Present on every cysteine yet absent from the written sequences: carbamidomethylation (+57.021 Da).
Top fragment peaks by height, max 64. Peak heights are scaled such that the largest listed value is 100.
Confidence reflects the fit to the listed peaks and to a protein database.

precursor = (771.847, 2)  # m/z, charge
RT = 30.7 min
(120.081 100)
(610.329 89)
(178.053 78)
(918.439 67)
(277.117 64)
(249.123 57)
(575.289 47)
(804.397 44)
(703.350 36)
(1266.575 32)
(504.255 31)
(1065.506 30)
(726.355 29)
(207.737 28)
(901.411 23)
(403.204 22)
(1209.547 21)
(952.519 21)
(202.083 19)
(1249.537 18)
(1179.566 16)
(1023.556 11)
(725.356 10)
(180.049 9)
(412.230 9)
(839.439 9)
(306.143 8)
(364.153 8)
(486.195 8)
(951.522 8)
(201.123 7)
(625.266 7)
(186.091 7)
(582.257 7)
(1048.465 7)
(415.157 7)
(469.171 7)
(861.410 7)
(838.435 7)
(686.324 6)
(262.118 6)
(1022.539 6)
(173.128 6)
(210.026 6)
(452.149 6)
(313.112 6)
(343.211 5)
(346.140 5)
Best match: FESNFNTQATNRN
ID confidence: 99%
PTMs: none
Elemental formula: C64H95N21O24
Theoretical neutral mass: 1541.6859 Da
Matched intensity: 60%
Bonds covered: 9 of 12
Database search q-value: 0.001
Organism: Gallus gallus
Precursor neutral mass: 1541.679 Da
Peptide ends: one end was not made by the enzyme
Peak labels:
| m/z | ion |
|---|---|
| 403.20 | y3+ +NRN |
| 504.26 | y4+ +T |
| 575.29 | y5+ +A |
| 703.35 | y6+ +Q |
| 804.40 | y7+ +T |
| 918.44 | y8+ +N |
| 1065.51 | y9+ +F |
| 1179.57 | y10+ +N |
| 1266.58 | y11+ +S |
| 277.12 | b2+ +FE |
| 364.15 | b3+ +S |
| 625.27 | b5+ +NF |
| 686.32 | y6-NH3+ |
| 901.41 | y8-NH3+ |
| 1048.47 | y9-NH3+ |
| 1249.54 | y11-NH3+ |
| 346.14 | b3-H2O+ |
| 249.12 | a2+ |
| 202.08 | internal-SN |
| 262.12 | internal-NF |
| 120.08 | Imm-F |

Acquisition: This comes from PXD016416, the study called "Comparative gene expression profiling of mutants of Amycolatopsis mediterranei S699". The analysed material came from Amycolatopsis mediterranei S699. Recorded for this sample: material: cells. The digesting enzyme was trypsin. Instrument of acquisition: Q Exactive.